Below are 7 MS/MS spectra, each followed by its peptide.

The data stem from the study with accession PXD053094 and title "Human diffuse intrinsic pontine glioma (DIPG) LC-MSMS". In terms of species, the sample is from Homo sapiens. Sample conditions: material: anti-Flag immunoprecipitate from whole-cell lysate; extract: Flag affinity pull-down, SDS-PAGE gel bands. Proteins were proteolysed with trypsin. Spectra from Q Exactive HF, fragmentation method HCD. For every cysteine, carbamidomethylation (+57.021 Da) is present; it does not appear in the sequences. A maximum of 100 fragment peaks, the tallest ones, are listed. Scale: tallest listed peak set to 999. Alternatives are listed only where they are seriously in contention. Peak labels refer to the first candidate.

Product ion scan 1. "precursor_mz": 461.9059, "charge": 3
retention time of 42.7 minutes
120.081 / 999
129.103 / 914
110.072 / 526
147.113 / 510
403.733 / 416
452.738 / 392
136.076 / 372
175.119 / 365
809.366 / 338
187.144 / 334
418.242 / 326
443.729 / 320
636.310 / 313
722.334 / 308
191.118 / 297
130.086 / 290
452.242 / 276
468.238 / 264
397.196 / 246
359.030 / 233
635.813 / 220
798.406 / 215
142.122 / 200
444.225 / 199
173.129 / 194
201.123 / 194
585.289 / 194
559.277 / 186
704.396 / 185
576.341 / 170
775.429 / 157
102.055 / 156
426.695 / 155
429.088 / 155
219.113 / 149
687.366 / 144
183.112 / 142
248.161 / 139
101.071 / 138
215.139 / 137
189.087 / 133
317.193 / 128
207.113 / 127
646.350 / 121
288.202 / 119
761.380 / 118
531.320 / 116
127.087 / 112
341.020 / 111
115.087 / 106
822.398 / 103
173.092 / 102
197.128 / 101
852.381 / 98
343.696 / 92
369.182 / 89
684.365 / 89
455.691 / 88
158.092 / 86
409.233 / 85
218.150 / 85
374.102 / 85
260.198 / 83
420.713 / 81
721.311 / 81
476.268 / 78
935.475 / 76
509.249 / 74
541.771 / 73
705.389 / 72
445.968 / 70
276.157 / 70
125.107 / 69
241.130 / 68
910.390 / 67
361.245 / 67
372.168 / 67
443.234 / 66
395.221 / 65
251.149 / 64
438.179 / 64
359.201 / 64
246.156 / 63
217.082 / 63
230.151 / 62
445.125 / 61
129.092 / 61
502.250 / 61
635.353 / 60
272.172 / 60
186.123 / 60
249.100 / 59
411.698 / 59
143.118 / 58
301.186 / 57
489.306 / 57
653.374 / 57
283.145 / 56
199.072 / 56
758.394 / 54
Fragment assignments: y(1) 147.113, y(2) 248.161, y(3) 361.245, y(4) 476.268, y(6) 684.365, y(7) 798.406, y(8) 935.475, y(8)++ 468.238, y(9)++ 541.771, y(10)++ 585.289, y(11)++ 635.813, b(2) 215.139, y(1)-H2O 129.103, y(1)-NH3 130.086, y(2)-H2O 230.151, b(2)-H2O 197.128, a(2) 187.144, internal-SFH 372.168, immonium H 110.072, immonium F 120.081, y(11)++ iso1 636.310
Candidate: LTSFHNAHDLTK - very high
Formula: C61H94N18O19
Explained intensity: 35%
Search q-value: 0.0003

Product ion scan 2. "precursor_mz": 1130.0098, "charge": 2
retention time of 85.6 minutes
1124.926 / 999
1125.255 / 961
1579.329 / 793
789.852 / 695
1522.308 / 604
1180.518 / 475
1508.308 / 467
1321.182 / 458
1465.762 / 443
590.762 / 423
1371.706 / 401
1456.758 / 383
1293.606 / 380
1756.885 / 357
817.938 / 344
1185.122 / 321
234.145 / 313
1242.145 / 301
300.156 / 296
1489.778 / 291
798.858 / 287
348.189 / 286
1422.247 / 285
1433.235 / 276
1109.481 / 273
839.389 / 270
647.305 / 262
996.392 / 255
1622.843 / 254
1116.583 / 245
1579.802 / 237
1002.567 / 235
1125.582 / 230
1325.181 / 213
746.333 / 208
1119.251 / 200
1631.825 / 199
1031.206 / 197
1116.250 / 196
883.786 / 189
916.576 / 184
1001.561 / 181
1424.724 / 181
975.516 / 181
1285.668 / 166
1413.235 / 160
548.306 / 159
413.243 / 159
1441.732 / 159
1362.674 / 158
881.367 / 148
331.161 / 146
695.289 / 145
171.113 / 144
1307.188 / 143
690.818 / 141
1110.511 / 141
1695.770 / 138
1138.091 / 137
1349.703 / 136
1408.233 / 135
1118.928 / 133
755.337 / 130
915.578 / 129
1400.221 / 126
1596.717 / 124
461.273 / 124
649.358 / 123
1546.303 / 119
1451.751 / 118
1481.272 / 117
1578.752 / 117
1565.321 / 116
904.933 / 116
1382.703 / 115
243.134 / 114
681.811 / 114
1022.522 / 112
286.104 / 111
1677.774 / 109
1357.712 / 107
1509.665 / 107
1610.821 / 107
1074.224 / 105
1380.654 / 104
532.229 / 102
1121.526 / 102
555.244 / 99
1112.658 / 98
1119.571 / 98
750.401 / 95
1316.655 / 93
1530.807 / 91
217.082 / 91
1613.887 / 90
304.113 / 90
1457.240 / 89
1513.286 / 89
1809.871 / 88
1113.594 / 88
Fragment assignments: b(5) 532.229, b(6) 695.289, b(7) 881.367, b(8) 996.392, b(9) 1109.481, b(10) 1180.518, b(10)++ 590.762, b(11) 1293.606, b(11)++ 647.305, b(12) 1380.654, b(12)++ 690.818, b(13) 1509.665, b(13)++ 755.337, b(14) 1596.717, b(14)++ 798.858, b(15) 1695.770, b(16)++ 904.933, y(2)-H2O 217.082, y(3)-H2O 304.113, b(12)-H2O++ 681.811, b(13)-H2O++ 746.333, b(14)-H2O++ 789.852, b(15)-H2O 1677.774, b(15)-H2O++ 839.389, internal-DLA 300.156
Candidate: HGAEHYWDLALSESVLESTD - very high
Formula: C99H143N25O36
Explained intensity: 25%
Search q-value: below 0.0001

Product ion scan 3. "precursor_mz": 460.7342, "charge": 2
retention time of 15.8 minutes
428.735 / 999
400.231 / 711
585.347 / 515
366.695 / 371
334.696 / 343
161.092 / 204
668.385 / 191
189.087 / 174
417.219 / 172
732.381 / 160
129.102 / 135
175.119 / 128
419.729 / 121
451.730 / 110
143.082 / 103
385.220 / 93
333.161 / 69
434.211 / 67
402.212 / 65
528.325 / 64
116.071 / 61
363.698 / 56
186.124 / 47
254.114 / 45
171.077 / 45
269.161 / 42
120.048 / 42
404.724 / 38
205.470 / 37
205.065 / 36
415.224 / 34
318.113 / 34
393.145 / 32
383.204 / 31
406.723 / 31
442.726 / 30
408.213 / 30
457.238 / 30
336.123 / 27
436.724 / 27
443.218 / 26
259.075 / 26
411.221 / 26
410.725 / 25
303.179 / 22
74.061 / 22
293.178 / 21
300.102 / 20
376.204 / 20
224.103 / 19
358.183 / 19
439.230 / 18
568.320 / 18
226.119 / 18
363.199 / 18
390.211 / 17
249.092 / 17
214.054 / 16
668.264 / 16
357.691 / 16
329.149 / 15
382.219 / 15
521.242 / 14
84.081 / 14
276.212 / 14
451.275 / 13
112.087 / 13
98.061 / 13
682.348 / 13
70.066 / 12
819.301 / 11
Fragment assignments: y(1) 175.119, y(2) 303.179, y(3) 400.231, y(4) 528.325, y(5) 585.347, y(5)++ 293.178, y(6) 732.381, y(6)++ 366.695, y(7)++ 417.219, b(2) 189.087, b(3) 336.123, b(4) 393.145, b(5) 521.242, y(3)-H2O 382.219, y(3)-NH3 383.204, y(5)-NH3 568.320, y(6)-CH4SO 668.385, y(6)-CH4SO++ 334.696, y(6)-NH3++ 358.183, y(7)-CH4SO++ 385.220, y(7)-H2O++ 408.213, b(2)-H2O 171.077, b(3)-H2O 318.113, b(5)-CH4SO 457.238, b(7)-CH4SO 682.348, a(2) 161.092, parent-CH4SO++ 428.735, parent-H2O++ 451.730, internal-GK 186.124, internal-M(ox)G 205.065, internal-PQ 226.119, internal-TM(ox) 249.092, internal-M(ox)GK 333.161, immonium P 70.066, immonium T 74.061, immonium K-NH3 84.081, immonium R-NH3 112.087
Candidate: STM(ox)GKPQR - very high
Formula: C36H65N13O13S
Explained intensity: 79%
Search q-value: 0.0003

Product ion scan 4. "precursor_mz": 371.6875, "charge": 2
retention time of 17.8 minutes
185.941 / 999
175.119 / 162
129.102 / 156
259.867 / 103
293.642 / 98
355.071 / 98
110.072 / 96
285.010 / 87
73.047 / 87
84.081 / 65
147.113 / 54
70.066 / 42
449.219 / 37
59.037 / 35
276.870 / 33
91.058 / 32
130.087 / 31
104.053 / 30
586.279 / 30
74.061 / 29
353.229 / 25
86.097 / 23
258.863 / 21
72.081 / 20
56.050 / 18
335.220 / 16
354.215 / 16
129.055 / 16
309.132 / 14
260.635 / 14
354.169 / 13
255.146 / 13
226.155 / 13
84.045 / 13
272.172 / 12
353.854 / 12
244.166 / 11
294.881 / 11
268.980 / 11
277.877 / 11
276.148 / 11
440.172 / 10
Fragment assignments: y(1) 147.113, y(4) 449.219, y(5) 586.279, y(5)++ 293.642, y(1)-NH3 130.087, b(3)-H2O 276.148, a(2) 129.102, internal-HGN 309.132, internal-HGNM 440.172, immonium V 72.081, immonium K-NH3 84.081, immonium M 104.053, immonium H 110.072
Candidate: GVHGNMK - high
Formula: C30H51N11O9S
Explained intensity: 25%
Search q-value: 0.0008

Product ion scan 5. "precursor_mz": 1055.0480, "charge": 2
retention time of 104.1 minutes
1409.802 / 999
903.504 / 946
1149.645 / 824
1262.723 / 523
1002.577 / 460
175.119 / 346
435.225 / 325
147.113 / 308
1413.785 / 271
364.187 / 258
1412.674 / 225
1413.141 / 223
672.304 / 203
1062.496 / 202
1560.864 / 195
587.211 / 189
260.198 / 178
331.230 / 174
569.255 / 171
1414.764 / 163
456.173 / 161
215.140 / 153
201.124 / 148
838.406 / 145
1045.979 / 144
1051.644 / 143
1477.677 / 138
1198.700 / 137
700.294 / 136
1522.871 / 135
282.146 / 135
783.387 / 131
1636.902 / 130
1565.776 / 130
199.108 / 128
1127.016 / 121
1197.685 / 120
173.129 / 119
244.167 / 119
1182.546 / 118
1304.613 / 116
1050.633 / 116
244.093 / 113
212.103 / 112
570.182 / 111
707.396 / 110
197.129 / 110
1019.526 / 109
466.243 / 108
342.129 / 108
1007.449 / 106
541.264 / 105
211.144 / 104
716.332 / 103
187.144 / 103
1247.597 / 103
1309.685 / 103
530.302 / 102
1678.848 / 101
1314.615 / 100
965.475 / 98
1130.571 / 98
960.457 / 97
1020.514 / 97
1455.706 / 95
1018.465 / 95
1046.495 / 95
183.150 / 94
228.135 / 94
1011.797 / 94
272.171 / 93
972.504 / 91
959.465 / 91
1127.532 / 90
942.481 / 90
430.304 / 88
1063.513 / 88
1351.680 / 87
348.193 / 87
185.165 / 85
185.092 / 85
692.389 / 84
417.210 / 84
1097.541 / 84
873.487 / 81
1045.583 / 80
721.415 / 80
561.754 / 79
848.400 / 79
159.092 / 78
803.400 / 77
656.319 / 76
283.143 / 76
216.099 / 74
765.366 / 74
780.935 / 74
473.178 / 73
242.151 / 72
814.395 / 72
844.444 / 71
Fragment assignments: y(1) 175.119, y(4) 466.243, y(8) 903.504, y(9) 1002.577, y(10) 1149.645, y(11) 1262.723, y(12) 1409.802, y(13) 1522.871, y(14) 1636.902, b(4) 473.178, b(5) 587.211, b(6) 700.294, b(8) 960.457, b(5)-NH3 570.182, a(6) 672.304, internal-PDE 342.129, internal-PDEN 456.173, internal-PDENI 569.255
Candidate: MPDENIFLFVPNLIGYAR - very high
Formula: C99H149N23O26S
Explained intensity: 37%
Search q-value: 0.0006

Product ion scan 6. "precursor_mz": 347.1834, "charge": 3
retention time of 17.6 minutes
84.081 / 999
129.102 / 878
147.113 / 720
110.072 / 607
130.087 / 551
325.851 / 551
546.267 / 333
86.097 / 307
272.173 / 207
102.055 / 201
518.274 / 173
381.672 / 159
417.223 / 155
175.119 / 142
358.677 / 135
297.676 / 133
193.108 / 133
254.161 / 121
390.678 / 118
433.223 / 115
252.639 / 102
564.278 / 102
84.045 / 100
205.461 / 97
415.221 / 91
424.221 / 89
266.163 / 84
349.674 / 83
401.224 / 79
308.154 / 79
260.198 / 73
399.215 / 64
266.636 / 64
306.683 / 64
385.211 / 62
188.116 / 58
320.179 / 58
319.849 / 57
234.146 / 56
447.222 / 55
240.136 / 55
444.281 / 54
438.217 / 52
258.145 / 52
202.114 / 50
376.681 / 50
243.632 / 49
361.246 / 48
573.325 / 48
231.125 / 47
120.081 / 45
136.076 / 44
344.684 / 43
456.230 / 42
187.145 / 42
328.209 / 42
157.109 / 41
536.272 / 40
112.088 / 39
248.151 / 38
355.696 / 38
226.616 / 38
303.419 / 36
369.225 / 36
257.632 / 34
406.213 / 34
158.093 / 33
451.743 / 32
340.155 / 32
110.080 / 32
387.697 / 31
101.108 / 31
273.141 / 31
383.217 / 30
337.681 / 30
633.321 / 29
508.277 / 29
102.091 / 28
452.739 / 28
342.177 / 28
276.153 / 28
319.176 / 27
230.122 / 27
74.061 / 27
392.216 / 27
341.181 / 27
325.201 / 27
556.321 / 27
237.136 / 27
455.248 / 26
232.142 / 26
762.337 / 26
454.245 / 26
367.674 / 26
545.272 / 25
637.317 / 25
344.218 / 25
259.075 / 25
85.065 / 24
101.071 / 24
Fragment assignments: y(1) 147.113, y(1)++ 74.061, y(2) 260.198, y(3) 361.246, y(4) 508.277, y(5) 637.317, y(6)++ 387.697, y(7)++ 451.743, b(2) 266.163, b(3)++ 202.114, b(4)++ 266.636, b(5)++ 340.155, b(6)++ 390.678, b(7)++ 447.222, y(1)-H2O 129.102, y(1)-NH3 130.087, y(3)-NH3 344.218, y(4)-CH4SO 444.281, y(5)-CH4SO 573.325, y(6)-CH4SO++ 355.696, b(2)-H2O 248.151, b(3)-H2O 385.211, b(3)-H2O++ 193.108, b(4)-H2O++ 257.632, b(6)-H2O 762.337, b(6)-H2O++ 381.672, b(7)-H2O++ 438.217, parent-CH4SO+++ 325.851, parent-H2O+++ 341.181, immonium E-H2O 84.045, immonium K-NH3 84.081, immonium L/I 86.097, immonium K 101.108, immonium E 102.055, immonium H 110.072
Candidate: HKHEM(ox)TLK - very high
Formula: C44H74N14O13S
Explained intensity: 61%
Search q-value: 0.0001

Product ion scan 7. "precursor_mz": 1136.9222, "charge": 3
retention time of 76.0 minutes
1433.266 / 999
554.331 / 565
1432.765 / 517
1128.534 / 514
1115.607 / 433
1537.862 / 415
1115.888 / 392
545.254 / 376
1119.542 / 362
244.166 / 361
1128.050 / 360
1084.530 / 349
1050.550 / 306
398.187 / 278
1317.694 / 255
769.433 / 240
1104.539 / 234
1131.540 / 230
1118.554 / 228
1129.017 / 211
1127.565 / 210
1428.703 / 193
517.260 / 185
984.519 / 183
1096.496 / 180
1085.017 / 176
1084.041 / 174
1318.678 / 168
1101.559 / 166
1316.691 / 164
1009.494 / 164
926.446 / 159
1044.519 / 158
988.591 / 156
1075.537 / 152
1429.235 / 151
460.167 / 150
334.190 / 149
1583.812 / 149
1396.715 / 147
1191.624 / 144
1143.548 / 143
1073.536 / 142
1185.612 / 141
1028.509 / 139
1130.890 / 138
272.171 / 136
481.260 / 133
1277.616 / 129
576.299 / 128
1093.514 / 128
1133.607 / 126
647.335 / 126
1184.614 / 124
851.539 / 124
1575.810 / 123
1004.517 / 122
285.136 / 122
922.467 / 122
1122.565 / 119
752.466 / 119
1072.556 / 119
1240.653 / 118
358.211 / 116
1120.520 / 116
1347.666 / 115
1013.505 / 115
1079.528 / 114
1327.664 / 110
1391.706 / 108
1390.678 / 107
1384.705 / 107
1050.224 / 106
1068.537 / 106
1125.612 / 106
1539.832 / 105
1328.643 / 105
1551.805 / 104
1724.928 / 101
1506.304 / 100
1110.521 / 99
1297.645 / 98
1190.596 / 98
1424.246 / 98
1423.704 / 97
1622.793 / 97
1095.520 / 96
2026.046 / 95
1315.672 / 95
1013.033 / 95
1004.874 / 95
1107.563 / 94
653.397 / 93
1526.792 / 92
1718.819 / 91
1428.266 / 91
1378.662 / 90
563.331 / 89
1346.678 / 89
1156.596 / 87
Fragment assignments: y(2) 244.166, y(3) 358.211, y(5) 554.331, y(6) 653.397, y(7) 752.466, y(8) 851.539, y(9) 988.591, y(10)++ 563.331, y(14) 1537.862, y(14)++ 769.433, y(18)++ 984.519, y(19)++ 1013.033, y(21)++ 1133.607, y(23)++ 1240.653, y(26)++ 1432.765, y(27)++ 1506.304, b(3) 398.187, b(4) 545.254, b(8) 1028.509, b(9) 1143.548, b(11) 1384.705, b(24)++ 1378.662, y(19)-NH3++ 1004.517, y(20)-NH3++ 1068.537, y(26)-NH3++ 1424.246, b(3)-CH4SO 334.190, b(4)-CH4SO 481.260, b(9)-CH4SO 1079.528, b(12)-H2O 1423.704, b(29)-H2O++ 1622.793, a(4) 517.260, y(26)++ iso1 1433.266
Candidate: IM(ox)HFPTWVDLKGEDSVPDTVHHVVVPVNPK - very high
Formula: C156H238N40O44S
Explained intensity: 38%
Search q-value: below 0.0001